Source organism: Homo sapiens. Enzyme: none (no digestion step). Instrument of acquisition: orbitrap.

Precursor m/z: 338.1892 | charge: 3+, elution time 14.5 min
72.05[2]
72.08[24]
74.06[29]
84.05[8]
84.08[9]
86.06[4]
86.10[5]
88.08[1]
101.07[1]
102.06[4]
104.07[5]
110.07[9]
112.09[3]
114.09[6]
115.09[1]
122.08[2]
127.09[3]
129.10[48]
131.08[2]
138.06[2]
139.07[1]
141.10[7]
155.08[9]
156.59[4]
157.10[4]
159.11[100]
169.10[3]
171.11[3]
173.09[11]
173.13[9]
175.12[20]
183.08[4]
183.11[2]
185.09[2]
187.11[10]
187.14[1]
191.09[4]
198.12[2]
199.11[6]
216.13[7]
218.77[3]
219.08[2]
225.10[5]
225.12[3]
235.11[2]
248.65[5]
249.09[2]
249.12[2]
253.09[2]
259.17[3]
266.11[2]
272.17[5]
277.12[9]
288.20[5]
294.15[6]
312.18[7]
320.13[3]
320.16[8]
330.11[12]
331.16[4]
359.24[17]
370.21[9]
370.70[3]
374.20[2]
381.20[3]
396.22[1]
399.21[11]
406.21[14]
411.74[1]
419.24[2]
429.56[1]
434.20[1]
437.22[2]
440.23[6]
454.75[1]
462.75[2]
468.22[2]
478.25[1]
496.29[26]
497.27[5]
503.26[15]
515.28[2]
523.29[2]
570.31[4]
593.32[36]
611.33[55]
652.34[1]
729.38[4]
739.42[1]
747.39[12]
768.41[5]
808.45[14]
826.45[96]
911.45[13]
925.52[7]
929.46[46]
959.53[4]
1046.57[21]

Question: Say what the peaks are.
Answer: y1 175.12 | y2 288.20 | y3 359.24 | y4++ 248.65 | y5 611.33 | y6 739.42 | y6++ 370.21 | y7 826.45 | y8 925.52 | b2 187.11 | y5-H2O 593.32 | y7-H2O 808.45 | y8-NH3++ 454.75 | b2-H2O 169.10 | a2 159.11 | int. SK-H2O 198.12 | int. SK 216.13 | int. DH-CO 225.10 | int. DH 253.09 | int. SKD 331.16 | int. DHAL 437.22 | int. SKDH 468.22 | Imm-V 72.08 | Imm-K-NH3 84.08 | Imm-L/I 86.10 | Imm-H 110.07 | Imm-R-NH3 112.09

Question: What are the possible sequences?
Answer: SVSKDHALR - very strong